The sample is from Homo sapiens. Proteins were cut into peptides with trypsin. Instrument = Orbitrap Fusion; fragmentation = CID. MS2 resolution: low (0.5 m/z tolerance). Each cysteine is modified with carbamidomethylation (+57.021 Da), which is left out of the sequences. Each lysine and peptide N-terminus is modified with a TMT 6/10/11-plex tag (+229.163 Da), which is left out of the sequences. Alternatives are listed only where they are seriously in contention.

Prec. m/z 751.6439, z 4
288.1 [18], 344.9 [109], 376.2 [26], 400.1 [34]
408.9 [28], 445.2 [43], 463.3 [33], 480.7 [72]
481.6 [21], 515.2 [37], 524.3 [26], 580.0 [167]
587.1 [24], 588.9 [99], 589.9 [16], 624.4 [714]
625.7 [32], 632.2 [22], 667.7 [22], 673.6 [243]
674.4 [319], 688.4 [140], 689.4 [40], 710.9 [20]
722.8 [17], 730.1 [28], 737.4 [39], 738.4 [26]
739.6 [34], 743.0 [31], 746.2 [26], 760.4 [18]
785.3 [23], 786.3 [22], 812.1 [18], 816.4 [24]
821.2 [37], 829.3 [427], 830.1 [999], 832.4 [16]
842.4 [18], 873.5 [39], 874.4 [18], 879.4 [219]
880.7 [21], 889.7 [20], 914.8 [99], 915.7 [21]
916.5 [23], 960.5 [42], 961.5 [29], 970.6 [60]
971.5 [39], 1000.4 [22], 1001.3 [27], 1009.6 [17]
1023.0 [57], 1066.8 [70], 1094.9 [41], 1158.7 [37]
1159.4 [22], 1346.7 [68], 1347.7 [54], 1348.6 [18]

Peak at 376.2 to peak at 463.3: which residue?
The gap comes to 87.1. The residue that fits is serine (S), residue mass 87.0.

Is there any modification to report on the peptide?
Modifications to report: none.

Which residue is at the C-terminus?
Lysine [K].

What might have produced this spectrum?
1) AEAMQEASEAVPSGMLSVLGQPQSK | very high

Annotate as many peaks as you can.
344.9 (y4^2); 376.2 (y1); 408.9 (y5^2); 463.3 (y2); 580.0 (b9-H2O^2); 588.9 (b9^2); 624.4 (b10^2); 632.2 (b4); 688.4 (y4); 689.4 (y4 M+1); 737.4 (y12^2); 760.4 (b5); 816.4 (y5); 829.3 (y14^2); 873.5 (y6); 874.4 (y6 M+1); 879.4 (y15^2); 914.8 (y16^2); 916.5 (b16^2); 960.5 (b7); 961.5 (b7 M+1); 1346.7 (b11); 1347.7 (b11 M+1)

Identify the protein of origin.
Malonyl-CoA-acyl carrier protein transacylase, mitochondrial (MCAT, Q8IVS2), residues 179 to 203.

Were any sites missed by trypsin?
No, none.

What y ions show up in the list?
y1, y2, y4, y5, y6, y12, y14, y15 and y16.